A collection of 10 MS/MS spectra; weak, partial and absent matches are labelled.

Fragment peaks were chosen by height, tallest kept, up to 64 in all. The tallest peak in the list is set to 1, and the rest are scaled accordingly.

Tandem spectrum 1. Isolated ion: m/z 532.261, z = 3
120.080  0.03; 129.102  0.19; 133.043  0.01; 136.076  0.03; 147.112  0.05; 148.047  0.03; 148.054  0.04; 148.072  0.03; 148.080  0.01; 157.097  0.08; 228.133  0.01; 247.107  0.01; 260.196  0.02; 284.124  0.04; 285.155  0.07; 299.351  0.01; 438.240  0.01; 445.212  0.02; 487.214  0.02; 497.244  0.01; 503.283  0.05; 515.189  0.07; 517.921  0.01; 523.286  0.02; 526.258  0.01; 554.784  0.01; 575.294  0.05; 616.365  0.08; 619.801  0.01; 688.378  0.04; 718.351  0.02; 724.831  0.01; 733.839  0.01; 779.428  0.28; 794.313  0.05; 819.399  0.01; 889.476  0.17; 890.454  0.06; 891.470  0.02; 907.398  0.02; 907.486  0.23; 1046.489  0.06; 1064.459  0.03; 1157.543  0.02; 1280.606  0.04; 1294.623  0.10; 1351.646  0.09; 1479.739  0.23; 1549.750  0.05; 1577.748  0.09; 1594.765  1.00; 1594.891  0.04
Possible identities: {"(+57.02)-DKADFC(+57.02)IIHYAGK": "doubtful, 25%", "DK(+57.02)ADFC(+57.02)IIHYAGK": "doubtful, 25%", "DKAD(+57.02)FC(+57.02)IIHYAGK": "doubtful, 10%", "D(+57.02)KADFC(+57.02)IIHYAGK": "doubtful, 10%"}
Same sequence; the site is what is uncertain.
Labelled peaks (first sequence): 120.080 is imm F | 129.102 is y1-H2O | 133.043 is imm C(cam) | 136.076 is imm Y | 147.112 is y1 | 284.124 is b2-NH3 | 438.240 is y4 | 487.214 is b4 | 526.258 is parent-H2O+++ | 554.784 is y9++ | 575.294 is y5 | 688.378 is y6 | 724.831 is b12++ | 794.313 is b6 | 907.398 is b7 | 1157.543 is b9 | 1294.623 is y11 | 1594.765 is parent

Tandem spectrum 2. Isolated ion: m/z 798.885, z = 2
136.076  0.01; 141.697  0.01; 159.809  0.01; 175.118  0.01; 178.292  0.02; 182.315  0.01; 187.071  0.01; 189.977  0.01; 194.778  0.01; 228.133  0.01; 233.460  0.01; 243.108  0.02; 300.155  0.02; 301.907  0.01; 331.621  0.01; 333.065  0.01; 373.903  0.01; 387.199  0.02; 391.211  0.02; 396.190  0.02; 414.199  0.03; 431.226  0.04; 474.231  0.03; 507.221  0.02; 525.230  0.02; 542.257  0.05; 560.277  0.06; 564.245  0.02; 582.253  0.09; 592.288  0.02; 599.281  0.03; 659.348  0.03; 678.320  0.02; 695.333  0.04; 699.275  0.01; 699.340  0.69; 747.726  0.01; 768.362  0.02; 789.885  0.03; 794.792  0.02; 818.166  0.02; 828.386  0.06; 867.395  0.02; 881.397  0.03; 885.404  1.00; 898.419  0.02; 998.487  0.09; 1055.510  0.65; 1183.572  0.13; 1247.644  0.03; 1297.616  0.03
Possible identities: {"ADLNQGIGEPQSPS(+27.99)R": "fairly confident, 85%"}
Labelled peaks: 175.118 is y1 | 187.071 is b2 | 228.133 is internal LN | 243.108 is internal NQ | 300.155 is b3 | 387.199 is y3 | 396.190 is b4-H2O | 414.199 is b4 | 474.231 is y4 | 525.230 is b5-NH3 | 542.257 is b5 | 582.253 is b6-NH3 | 592.288 is y11++ | 599.281 is b6 | 695.333 is b7-NH3 | 699.340 is y6 | 789.885 is parent-H2O++ | 828.386 is y7 | 867.395 is y8-H2O | 881.397 is b9-NH3 | 885.404 is y8 | 898.419 is b9 | 998.487 is y9 | 1055.510 is y10 | 1183.572 is y11 | 1297.616 is y12

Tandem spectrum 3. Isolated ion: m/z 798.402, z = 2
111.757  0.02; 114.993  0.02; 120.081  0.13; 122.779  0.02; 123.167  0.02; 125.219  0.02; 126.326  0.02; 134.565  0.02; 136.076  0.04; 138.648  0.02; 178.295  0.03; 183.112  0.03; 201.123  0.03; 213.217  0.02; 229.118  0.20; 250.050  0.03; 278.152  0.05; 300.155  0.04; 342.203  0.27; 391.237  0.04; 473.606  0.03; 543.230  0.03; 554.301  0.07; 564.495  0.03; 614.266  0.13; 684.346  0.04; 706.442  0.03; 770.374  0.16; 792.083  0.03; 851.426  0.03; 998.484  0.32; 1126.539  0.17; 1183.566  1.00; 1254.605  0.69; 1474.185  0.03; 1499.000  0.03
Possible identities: {"LDLAGQDLTDYLMK": "leaning, 75%"}
Labelled peaks: 136.076 is imm Y | 201.123 is a2 | 229.118 is b2 | 278.152 is y2 | 300.155 is internal DLA | 342.203 is b3 | 391.237 is y3 | 554.301 is y4 | 684.346 is y12++ | 770.374 is y6 | 998.484 is y8 | 1126.539 is y9 | 1183.566 is y10 | 1254.605 is y11

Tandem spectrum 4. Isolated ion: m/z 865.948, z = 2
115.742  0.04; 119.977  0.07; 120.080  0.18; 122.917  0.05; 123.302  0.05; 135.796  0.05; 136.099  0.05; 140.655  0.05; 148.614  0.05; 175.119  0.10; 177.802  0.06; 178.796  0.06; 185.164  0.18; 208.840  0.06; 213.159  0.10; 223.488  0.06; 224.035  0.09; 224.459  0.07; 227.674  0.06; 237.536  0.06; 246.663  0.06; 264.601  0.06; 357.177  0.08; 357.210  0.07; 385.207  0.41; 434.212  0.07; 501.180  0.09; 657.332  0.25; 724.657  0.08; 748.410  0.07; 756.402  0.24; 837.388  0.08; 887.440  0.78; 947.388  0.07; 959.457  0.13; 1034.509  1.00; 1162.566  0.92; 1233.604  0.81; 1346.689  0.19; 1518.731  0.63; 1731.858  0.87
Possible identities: {"IVGDLAQFMVQN(-17.03)GLSR": "tentative, 45%", "IVGDLAQFMVQ(-17.03)NGLSR": "doubtful, 30%"}
Same sequence; the site is what is uncertain.
Labelled peaks (first sequence): 120.080 is imm F | 175.119 is y1 | 185.164 is a2 | 213.159 is b2 | 357.177 is internal GDLA | 385.207 is b4 | 657.332 is y6 | 756.402 is y7 | 887.440 is y8 | 1034.509 is y9 | 1162.566 is y10 | 1233.604 is y11 | 1346.689 is y12 | 1518.731 is y14

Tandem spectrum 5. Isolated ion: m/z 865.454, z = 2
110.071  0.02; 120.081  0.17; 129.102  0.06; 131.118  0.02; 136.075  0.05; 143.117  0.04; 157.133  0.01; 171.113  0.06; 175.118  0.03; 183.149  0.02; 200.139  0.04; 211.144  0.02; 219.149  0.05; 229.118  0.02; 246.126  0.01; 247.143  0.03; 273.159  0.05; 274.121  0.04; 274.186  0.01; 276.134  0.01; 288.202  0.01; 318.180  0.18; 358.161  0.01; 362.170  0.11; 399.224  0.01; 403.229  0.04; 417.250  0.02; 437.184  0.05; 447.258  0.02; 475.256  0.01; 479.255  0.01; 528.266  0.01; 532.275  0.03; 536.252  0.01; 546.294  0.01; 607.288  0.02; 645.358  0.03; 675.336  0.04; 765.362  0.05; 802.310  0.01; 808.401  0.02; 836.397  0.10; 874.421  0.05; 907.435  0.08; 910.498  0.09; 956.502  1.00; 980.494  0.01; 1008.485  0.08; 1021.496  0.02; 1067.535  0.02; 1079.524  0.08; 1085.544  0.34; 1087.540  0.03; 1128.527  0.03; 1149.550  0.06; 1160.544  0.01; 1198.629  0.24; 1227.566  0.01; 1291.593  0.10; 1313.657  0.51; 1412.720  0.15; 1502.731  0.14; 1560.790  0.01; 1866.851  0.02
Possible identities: {"AVFVDLEPT(+27.99)VIDEVR": "fairly confident, 85%"}
Labelled peaks: 120.081 is imm F | 143.117 is a2 | 171.113 is b2 | 175.118 is y1 | 219.149 is internal VF-CO | 229.118 is internal DL | 247.143 is internal VF | 274.186 is y2 | 318.180 is b3 | 358.161 is internal DLE | 362.170 is internal FVD | 403.229 is y3 | 417.250 is b4 | 475.256 is internal FVDL | 532.275 is b5 | 645.358 is b6 | 956.502 is y8 | 1067.535 is y9-H2O | 1085.544 is y9 | 1198.629 is y10 | 1313.657 is y11 | 1412.720 is y12

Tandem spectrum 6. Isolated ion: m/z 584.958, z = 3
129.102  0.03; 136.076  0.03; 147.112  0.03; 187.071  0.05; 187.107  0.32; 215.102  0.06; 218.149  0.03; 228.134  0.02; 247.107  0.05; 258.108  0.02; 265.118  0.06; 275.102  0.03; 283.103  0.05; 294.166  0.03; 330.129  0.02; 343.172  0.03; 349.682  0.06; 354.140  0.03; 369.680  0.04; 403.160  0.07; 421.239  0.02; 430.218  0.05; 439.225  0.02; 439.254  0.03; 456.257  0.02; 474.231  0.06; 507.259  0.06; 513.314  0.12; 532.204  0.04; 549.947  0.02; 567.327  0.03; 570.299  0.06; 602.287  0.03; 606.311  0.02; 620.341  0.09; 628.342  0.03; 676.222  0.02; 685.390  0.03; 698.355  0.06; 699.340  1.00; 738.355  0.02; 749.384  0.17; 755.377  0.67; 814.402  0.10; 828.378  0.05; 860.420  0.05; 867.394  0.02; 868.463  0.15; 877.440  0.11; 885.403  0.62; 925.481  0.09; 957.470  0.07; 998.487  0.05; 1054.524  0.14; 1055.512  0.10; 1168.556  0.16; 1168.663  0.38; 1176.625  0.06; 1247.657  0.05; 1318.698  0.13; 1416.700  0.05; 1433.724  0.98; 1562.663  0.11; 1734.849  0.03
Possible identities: {"RADLNQGIGEPQS(+27.99)PSR": "tentative, 45%", "RADLNQGIGEPQSPS(+27.99)R": "tentative, 45%"}
Same sequence; the site is what is uncertain.
Labelled peaks (first sequence): 187.071 is internal AD | 228.134 is internal LN | 343.172 is b3 | 349.682 is b6++ | 369.680 is b7-NH3++ | 439.225 is b4-NH3 | 456.257 is b4 | 474.231 is y4 | 570.299 is b5 | 602.287 is y5 | 698.355 is b6 | 699.340 is y6 | 738.355 is b7-NH3 | 755.377 is b7 | 828.378 is y7 | 867.394 is y8-H2O | 868.463 is b8 | 885.403 is y8 | 925.481 is b9 | 998.487 is y9 | 1054.524 is b10 | 1055.512 is y10

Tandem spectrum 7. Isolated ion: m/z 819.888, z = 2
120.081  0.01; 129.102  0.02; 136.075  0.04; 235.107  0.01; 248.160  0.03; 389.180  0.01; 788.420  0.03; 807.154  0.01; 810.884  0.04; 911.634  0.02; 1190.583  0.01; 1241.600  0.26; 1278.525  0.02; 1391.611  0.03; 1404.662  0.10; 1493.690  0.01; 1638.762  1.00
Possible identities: {"SFYPEEVSSMVLTK plus a sodium ion in place of a proton (+21.982 Da), site not determined": "tentative, 40%"}
Labelled peaks: 120.081 is imm F | 129.102 is y1-H2O | 136.075 is imm Y | 235.107 is b2 | 248.160 is y2 | 810.884 is parent-H2O++ | 1241.600 is y11 | 1278.525 is b11 | 1391.611 is b12 | 1404.662 is y12 | 1638.762 is parent

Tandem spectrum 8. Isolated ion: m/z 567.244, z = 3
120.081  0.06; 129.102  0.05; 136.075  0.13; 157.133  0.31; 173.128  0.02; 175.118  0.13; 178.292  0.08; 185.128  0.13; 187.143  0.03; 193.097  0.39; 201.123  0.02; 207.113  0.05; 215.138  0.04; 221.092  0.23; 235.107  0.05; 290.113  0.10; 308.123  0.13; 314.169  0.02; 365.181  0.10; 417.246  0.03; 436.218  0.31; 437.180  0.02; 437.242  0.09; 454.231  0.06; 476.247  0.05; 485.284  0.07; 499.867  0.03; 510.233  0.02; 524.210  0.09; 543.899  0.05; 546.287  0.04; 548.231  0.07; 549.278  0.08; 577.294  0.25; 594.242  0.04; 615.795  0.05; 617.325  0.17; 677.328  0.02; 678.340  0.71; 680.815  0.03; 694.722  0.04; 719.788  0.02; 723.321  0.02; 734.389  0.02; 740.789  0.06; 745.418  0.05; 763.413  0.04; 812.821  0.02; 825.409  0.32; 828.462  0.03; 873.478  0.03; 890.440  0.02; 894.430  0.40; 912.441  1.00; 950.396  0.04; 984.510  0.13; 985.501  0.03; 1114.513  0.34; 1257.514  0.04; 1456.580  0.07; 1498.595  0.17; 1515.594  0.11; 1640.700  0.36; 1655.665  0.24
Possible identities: {"ALEEAMEQKAELER and an iron(III) ion in place of three protons (+52.911 Da), position not fixed by the fragments": "leaning, 75%"}
Labelled peaks: 157.133 is a2 | 175.118 is y1 | 185.128 is b2 | 314.169 is b3 | 417.246 is y3 | 437.242 is y7++ | 546.287 is y4 | 617.325 is y5 | 745.418 is y6 | 873.478 is y7 | 1257.514 is y10 | 1515.594 is y12

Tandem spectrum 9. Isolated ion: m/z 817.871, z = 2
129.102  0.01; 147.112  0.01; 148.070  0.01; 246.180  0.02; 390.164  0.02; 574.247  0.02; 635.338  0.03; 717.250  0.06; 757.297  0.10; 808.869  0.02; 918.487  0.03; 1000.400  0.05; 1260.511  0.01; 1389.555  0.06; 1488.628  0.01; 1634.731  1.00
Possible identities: {"M(+15.99)D(-18.01)ATANDVPSPYEVK": "doubtful, 15%", "M(+15.99)DATAND(-18.01)VPSPYEVK": "doubtful, 15%", "M(+15.99)DAT(-18.01)ANDVPSPYEVK": "doubtful, 10%"}
Same sequence; the site is what is uncertain.
Labelled peaks (first sequence): 129.102 is y1-H2O | 147.112 is y1 | 246.180 is y2 | 635.338 is y5 | 717.250 is b7 | 808.869 is parent-H2O++ | 918.487 is y8 | 1000.400 is b10 | 1260.511 is b12 | 1389.555 is b13 | 1488.628 is b14 | 1634.731 is parent

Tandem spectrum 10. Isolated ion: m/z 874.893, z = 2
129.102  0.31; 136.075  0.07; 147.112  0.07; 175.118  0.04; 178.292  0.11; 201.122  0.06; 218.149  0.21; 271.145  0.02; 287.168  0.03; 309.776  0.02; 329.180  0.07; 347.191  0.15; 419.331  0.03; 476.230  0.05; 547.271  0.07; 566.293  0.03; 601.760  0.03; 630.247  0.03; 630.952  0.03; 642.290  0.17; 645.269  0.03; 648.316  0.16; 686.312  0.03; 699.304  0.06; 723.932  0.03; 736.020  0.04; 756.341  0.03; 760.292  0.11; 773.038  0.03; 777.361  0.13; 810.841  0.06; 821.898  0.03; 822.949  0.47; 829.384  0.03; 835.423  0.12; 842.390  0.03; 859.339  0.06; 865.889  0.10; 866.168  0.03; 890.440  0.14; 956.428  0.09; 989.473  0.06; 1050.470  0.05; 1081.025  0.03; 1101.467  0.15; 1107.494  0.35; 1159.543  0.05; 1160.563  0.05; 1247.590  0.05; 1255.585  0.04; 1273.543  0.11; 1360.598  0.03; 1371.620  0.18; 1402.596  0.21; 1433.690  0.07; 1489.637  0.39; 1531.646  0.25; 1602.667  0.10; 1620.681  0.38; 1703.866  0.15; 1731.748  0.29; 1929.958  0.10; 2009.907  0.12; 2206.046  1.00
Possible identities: {"KMED(-18.01)GVGC(+57.02)LETAEEAK": "leaning, 70%", "KME(-18.01)DGVGC(+57.02)LETAEEAK": "doubtful, 20%"}
Same sequence; the site is what is uncertain.
Labelled peaks (first sequence): 129.102 is y1-H2O | 147.112 is y1 | 201.122 is y2-NH3 | 218.149 is y2 | 329.180 is y3-H2O | 347.191 is y3 | 476.230 is y4 | 547.271 is y5 | 601.760 is b11++ | 642.290 is b6 | 648.316 is y6 | 699.304 is b7 | 777.361 is y7 | 810.841 is y15++ | 859.339 is b8 | 865.889 is parent-H2O++ | 890.440 is y8 | 1050.470 is y9 | 1101.467 is b10 | 1107.494 is y10 | 1273.543 is b12 | 1360.598 is y13 | 1402.596 is b13 | 1489.637 is y14 | 1531.646 is b14 | 1602.667 is b15 | 1620.681 is y15

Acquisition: The sample analysed here came from Mus musculus. Proteins were proteolysed with trypsin. The instrument used was Orbitrap Fusion Lumos. Where isotope peaks gave a fragment's charge, it was converted to its singly charged m/z.